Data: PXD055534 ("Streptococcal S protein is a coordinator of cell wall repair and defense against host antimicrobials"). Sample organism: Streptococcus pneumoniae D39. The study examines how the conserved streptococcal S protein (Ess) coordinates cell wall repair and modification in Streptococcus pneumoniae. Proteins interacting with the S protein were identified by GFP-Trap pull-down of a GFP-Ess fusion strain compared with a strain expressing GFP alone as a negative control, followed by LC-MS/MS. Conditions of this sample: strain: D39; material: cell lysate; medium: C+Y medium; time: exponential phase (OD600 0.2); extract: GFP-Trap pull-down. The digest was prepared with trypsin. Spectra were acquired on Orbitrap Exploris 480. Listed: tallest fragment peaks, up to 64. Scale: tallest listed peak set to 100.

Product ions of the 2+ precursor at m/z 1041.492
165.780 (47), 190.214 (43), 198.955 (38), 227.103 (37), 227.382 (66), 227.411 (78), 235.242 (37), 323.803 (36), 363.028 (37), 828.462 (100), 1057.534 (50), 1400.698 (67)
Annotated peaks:
y_7: 828.462
y_12: 1400.698
y_9: 1057.534
Call: EYGNAFTELNDPIDQLSR
Assignment confidence: 0.60